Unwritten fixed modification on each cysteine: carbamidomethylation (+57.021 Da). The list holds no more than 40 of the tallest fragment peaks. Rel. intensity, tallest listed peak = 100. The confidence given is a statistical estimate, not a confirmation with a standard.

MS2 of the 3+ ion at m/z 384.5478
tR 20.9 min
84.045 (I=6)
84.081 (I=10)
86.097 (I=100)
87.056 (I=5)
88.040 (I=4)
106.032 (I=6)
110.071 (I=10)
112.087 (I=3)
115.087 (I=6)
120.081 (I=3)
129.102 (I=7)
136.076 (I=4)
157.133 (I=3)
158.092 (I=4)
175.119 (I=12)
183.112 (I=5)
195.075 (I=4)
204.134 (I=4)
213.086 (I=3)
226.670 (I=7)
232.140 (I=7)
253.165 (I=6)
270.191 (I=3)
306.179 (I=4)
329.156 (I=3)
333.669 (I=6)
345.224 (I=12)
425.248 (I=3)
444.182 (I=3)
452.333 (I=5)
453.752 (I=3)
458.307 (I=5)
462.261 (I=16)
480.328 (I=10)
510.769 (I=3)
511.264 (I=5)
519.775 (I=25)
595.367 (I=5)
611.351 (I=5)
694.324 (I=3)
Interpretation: IDGRDHLLGR, probability 0.99
Modified residues: none
Elemental formula: C48H82N18O15
Calculated mass: 1150.6207 Da
Error: +0.8 ppm
Intensity explained: 66%
Protein's organism: Phaeodactylum tricornutum
Observed mass: 1150.622 Da
Peak labels:
84.045 (I=6) ?
84.081 (I=10) ?
86.097 (I=100) Imm-L/I
87.056 (I=5) ?
88.040 (I=4) Imm-D
106.032 (I=6) ?
110.071 (I=10) Imm-H
112.087 (I=3) Imm-R-NH3
115.087 (I=6) ?
120.081 (I=3) ?
129.102 (I=7) ?
136.076 (I=4) ?
157.133 (I=3) ?
158.092 (I=4) y1-NH3
175.119 (I=12) y1
183.112 (I=5) ?
195.075 (I=4) ?
204.134 (I=4) ?
213.086 (I=3) ?
226.670 (I=7) ?
232.140 (I=7) y2
253.165 (I=6) ?
270.191 (I=3) ?
306.179 (I=4) ?
329.156 (I=3) internal DGR
333.669 (I=6) ?
345.224 (I=12) y3
425.248 (I=3) ?
444.182 (I=3) internal DGRD
452.333 (I=5) ?
453.752 (I=3) y8-NH3^2+
458.307 (I=5) y4
462.261 (I=16) y8^2+
480.328 (I=10) ?
510.769 (I=3) y9-H2O^2+
511.264 (I=5) y9-NH3^2+
519.775 (I=25) y9^2+
595.367 (I=5) y5
611.351 (I=5) ?
694.324 (I=3) b6

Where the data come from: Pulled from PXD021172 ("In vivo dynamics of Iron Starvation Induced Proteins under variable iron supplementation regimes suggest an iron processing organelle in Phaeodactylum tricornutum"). Sample from Phaeodactylum tricornutum. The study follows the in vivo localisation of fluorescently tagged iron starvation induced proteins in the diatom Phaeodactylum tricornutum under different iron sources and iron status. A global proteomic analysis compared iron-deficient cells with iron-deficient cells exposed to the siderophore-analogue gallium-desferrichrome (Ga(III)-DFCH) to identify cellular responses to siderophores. Sample details: material: cells. Digestion enzyme: trypsin. The mass spectrometer used for acquisition was Q Exactive Plus.